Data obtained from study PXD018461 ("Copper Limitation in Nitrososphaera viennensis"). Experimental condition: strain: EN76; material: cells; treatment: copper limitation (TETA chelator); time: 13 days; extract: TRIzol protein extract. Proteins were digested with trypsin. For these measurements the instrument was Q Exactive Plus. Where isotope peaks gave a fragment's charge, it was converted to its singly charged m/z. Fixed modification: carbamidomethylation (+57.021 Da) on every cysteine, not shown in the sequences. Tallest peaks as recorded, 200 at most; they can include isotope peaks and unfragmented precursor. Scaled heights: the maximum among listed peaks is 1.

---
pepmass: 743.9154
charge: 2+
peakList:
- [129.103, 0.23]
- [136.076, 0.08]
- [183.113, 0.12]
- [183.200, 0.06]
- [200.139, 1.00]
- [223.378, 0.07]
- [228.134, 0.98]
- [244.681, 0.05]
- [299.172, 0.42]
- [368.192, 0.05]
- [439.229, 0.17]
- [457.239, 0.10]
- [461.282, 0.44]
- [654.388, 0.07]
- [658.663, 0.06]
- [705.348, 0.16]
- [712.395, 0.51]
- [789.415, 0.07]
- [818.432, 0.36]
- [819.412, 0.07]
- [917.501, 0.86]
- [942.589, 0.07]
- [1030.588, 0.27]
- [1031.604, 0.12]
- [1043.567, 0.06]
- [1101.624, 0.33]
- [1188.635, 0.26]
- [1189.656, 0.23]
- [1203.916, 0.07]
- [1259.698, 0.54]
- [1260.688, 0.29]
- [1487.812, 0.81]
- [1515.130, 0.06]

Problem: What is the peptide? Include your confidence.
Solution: NLASAIVIEDGTRK
Est. probability: 99%

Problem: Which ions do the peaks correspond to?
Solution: {"200.139": "a2", "228.134": "b2", "917.501": "y8", "1259.698": "y12", "461.282": "y4", "299.172": "b3", "818.432": "y7", "1101.624": "y10", "1030.588": "y9", "1188.635": "y11", "129.103": "y1-18", "439.229": "b5-18", "705.348": "y6", "457.239": "b5", "368.192": "b4-18"}

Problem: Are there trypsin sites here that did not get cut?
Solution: 1 in total, after R13.

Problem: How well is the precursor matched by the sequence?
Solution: Computed m/z 743.9148, giving +0.8 ppm error.

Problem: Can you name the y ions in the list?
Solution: y4, y6, y7, y8, y9, y10, y11 and y12.